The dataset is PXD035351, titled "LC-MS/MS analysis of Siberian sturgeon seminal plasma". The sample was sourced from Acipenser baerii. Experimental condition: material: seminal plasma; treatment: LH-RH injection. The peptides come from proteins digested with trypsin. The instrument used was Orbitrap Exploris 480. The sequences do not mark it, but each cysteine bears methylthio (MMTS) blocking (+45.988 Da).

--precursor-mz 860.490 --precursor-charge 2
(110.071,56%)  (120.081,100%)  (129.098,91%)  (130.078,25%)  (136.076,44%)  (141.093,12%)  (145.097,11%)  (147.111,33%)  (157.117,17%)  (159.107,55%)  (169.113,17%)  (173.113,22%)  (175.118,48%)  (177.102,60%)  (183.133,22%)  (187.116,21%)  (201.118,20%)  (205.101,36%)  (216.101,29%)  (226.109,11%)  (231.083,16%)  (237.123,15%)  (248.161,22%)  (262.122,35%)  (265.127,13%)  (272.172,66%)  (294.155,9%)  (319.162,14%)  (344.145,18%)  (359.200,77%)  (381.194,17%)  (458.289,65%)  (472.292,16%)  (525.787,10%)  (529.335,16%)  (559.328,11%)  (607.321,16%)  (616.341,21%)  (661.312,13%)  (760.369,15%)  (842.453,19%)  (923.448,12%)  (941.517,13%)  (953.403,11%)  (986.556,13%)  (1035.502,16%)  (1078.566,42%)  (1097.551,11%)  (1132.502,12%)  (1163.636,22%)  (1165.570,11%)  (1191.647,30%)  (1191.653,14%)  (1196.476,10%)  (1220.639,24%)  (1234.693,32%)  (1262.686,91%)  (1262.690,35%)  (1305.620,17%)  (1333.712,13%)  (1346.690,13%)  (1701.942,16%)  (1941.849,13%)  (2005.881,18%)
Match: TNVEELRVHLAPLTK
Confidence: 0.99
PTMs: none; Calculated monoisotopic mass: 1718.9679 Da; Share of listed intensity explained: 26%; From protein: Apolipoprotein A-I (EOD39_20374, A0A444UVN0); Measured neutral mass: 1718.965 Da
Peak annotations: 110.071 [imm H] | 147.111 [y1] | 216.101 [b2] | 248.161 [y2] | 458.289 [y4] | 529.335 [y5] | 842.453 [b7] | 941.517 [b8] | 1078.566 [b9] | 1191.647 [b10] | 1234.693 [a11] | 1262.686 [b11]